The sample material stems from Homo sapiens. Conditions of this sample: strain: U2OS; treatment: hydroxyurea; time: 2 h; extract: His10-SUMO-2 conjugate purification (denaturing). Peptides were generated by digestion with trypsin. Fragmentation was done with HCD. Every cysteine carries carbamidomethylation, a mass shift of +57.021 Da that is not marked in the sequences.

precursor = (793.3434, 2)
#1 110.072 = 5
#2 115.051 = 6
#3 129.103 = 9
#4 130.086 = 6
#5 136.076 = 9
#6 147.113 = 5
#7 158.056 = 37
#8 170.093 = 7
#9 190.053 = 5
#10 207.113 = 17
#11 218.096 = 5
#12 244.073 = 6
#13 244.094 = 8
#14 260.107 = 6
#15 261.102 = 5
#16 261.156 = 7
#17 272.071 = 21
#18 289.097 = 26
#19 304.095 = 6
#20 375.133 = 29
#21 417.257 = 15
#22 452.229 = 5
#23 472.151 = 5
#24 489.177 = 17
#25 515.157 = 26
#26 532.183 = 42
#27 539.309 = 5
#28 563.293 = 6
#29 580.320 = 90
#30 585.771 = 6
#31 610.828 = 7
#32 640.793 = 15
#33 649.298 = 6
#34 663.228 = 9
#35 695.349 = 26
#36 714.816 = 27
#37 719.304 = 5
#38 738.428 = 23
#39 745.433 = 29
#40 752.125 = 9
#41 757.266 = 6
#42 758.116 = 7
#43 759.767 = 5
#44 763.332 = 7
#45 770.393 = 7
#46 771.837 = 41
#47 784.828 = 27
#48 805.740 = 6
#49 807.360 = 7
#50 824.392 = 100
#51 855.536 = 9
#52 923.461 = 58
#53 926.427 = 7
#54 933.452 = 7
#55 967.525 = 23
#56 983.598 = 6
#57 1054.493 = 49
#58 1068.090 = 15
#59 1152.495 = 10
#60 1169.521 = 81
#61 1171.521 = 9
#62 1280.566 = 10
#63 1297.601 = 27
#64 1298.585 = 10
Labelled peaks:
m/z 147.113: y1 +K
m/z 261.156: y2 +N
m/z 417.257: y3 +R
m/z 580.320: y4 +Y
m/z 695.349: y5 +D
m/z 824.392: y6 +E
m/z 923.461: y7 +V
m/z 1054.493: y8 +M
m/z 1169.521: y9 +D
m/z 1297.601: y10 +Q
m/z 649.298: y10 2+
m/z 714.816: y11 2+ +M
m/z 158.056: b1 +(carb)-N
m/z 289.097: b2 +M
m/z 532.183: b4 +QD
m/z 663.228: b5 +M
m/z 129.103: y1-H2O
m/z 130.086: y1-NH3
m/z 563.293: y4-NH3
m/z 807.360: y6-NH3
m/z 1152.495: y9-NH3
m/z 1280.566: y10-NH3
m/z 272.071: b2-NH3
m/z 515.157: b4-NH3
m/z 261.102: a2
m/z 784.828: precursor-NH3 2+
m/z 244.094: QD internal
m/z 260.107: MQ internal
m/z 375.133: MQD internal
m/z 136.076: immonium Y
Ranked matches:
* (carb)-NMQDMVEDYRNK (prob. 0.99)
Modified residues: carbamylation on the N-terminus
Chemical formula: C63H100N20O24S2
Monoisotopic mass: 1584.6661 Da
Matched intensity: 69%
Source protein: Keratin, type II cytoskeletal 1 (KRT1, P04264)
Residues: 258-269
Residues the ladder does not order: none